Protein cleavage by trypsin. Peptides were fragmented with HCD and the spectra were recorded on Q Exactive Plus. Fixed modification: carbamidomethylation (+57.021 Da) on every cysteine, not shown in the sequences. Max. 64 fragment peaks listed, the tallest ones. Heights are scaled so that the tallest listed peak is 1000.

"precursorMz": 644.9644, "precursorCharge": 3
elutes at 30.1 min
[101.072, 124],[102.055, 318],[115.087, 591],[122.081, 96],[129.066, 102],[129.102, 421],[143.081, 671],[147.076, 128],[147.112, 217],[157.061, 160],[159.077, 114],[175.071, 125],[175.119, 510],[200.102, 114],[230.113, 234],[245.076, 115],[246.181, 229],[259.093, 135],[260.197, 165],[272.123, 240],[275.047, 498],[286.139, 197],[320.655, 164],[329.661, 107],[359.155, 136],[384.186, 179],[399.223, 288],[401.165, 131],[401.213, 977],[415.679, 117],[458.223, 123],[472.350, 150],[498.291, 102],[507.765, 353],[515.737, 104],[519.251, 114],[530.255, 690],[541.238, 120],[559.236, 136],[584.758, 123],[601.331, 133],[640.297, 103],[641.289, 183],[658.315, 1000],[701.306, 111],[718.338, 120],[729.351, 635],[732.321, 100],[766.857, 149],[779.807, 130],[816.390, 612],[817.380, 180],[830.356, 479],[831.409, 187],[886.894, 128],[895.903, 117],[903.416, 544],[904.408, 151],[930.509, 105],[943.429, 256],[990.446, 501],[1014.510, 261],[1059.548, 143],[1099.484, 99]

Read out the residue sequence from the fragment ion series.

Precursor m/z = 644.9644, charge = 3+, neutral mass = 1931.871 Da.

Series: y; read from: C-terminus; start: water plus a proton (19.018):
y1 175.119: +156.101 = R
y3 401.213: +226.094 = a gap that fits E + P (order open)
y4 530.255: +129.042 = E
y5 658.315: +128.060 = Q
y6 729.351: +71.036 = A
y7 816.390: +87.039 = S
y8 903.416: +87.026 = S
y9 990.446: +87.030 = S
Beyond the last y ion, up to the whole peptide (MH+): 942.43 = a gap, not read here

b series, N-terminal end first, starting from the mass of a proton (1.007):
b2 143.081: +142.074 = tentatively A + A
b3 272.123: +129.042 = E
b4 401.165: +129.042 = E
b ion 701.306: +300.141 = a gap that fits H + Y, or N + W (order open)
b ion 830.356: +129.050 = E
b ion 943.429: +113.073 = L/I

Reading, N- to C-terminus: (142.074 Da)EE(300.141 Da)ELSSSAQE(226.094 Da)R (unresolved stretches are given as masses). Leu and Ile weigh the same, so both are written L.

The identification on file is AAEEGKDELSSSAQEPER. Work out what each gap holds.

Gap 142.074 -> AA (142.074)
Gap 300.141 -> GKD (300.143)
Gap 226.094 -> PE (226.095)
The peptide's calculated mass is 1931.871 Da.

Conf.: 0.99
Marked peaks: 175.119 y1; 401.213 y3; 530.255 y4; 658.315 y5; 329.661 y5(2+); 729.351 y6; 816.390 y7; 903.416 y8; 990.446 y9; 766.857 y14(2+); 895.903 y16(2+); 143.081 b2; 272.123 b3; 401.165 b4; 701.306 b7; 830.356 b8; 415.679 b8(2+); 943.429 b9; 515.737 b10(2+); 384.186 y3-NH3; 641.289 y5-NH3; 320.655 y5-H2O(2+); 886.894 y16-H2O(2+); 1099.484 b11-H2O; 115.087 a2; 147.076 SS-CO internal; 157.061 SS-H2O internal; 159.077 SA internal; 175.071 SS internal; 200.102 AQ internal; 245.076 DE internal; 259.093 EE internal; 101.072 Q immonium; 102.055 E immonium